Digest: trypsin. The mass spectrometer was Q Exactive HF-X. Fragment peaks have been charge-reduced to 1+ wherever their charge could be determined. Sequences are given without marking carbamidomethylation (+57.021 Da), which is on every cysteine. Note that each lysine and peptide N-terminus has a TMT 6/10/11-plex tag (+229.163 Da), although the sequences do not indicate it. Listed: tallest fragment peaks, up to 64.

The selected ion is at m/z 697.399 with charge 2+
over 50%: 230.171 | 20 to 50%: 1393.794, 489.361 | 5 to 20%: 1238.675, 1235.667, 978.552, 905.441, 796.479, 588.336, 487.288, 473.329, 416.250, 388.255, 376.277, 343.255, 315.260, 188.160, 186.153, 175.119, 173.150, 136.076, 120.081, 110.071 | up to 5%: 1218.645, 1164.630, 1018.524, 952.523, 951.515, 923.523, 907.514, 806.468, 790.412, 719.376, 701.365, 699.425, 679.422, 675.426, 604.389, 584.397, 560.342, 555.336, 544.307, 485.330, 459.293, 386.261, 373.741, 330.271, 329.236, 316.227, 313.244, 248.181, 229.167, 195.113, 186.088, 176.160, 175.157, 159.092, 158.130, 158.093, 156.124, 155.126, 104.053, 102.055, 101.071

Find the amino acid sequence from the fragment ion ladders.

Charge 2+ and m/z 697.399 put the neutral mass of the precursor at 1392.783 Da.

y series | from C-terminus | start H2O + H+ (19.018):
y1 376.277: +357.259 = K(+229.16)
y2 489.361: +113.084 = L/I
y3 604.389: +115.028 = D
y4 675.426: +71.037 = A
y5 806.468: +131.042 = M
y6 907.514: +101.046 = T
y7 978.552: +71.038 = A
Subtract the last y ion from the whole peptide (MH+): 415.24 = W with the terminal +229.16

b ions read from the N-terminal end; the starting point is a proton (1.007):
b1 416.250: +415.243 = W with the terminal +229.16
b2 487.288: +71.038 = A
b3 588.336: +101.048 = T
b4 719.376: +131.040 = M
b5 790.412: +71.036 = A
b6 905.441: +115.029 = D
b7 1018.524: +113.083 = L/I
The last b ion falls 357.26 short of MH+ minus water, which corresponds to K(+229.16)

The matched peptide reads WATMADLK and has a calculated mass of 1392.784 Da. These steps cannot tell L from I.

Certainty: 0.99
Peaks accounted for:
mz,ion
104.053,imm. M
159.092,imm. W
230.171,intact tag
376.277,y1
388.255,a1
416.250,b1
459.293,a2
487.288,b2
489.361,y2
560.342,a3
588.336,b3
604.389,y3
675.426,y4
701.365,b4-H2O
719.376,b4
790.412,b5
806.468,y5
905.441,b6
907.514,y6
978.552,y7
1018.524,b7
1393.794,parent